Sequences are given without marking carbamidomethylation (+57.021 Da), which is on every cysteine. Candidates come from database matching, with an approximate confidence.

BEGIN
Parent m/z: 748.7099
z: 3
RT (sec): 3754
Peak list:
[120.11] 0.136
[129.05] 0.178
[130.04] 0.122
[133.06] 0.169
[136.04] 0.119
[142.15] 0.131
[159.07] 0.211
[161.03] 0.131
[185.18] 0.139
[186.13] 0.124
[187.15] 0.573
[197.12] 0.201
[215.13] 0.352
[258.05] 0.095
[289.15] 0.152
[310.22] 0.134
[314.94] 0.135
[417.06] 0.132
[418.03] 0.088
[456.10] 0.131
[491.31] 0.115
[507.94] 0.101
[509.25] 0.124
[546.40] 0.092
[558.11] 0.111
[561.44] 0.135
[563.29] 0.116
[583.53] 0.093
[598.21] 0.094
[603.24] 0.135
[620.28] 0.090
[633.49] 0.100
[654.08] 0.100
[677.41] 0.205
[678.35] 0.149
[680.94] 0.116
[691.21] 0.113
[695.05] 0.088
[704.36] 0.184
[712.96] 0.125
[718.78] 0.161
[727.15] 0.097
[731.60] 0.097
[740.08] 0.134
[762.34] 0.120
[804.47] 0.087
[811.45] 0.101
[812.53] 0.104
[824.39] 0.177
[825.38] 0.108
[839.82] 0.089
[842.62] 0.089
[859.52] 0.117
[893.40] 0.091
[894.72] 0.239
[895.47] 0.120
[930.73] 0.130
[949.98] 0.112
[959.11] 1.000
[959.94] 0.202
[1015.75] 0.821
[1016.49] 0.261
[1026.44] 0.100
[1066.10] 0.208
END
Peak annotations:
120.11 imm. F
129.05 y1-H2O+
136.04 imm. Y
187.15 a2+
197.12 b2-H2O+
215.13 b2+
310.22 b3-H2O+
456.10 b5+
491.31 y5+
509.25 b6-H2O+
620.28 y6+
677.41 y7+
824.39 y8+
825.38 y8+ iso1
859.52 y16++
930.73 y18++
959.11 y19++
1015.75 y20++
1026.44 y10+
1066.10 y21++
Putative peptide: LTLGAAVRGESYSDFGETATAK
Confidence: 99%
Precursor error: +0.4 ppm
Share of listed intensity explained: 47%
Cleavages seen: 11 of 21
Observed mass: 2243.108 Da
Residues whose order the peaks leave open: V7-Y12, S13-D14, T18-K22

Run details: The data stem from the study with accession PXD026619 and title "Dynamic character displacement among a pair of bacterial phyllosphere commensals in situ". The study covers Rhizobium sp. Leaf68 and Sphingomonas sp. Leaf257. Cleaved with trypsin. Acquired on Orbitrap Fusion with HCD. Expect fragment mass errors of up to 0.5 m/z.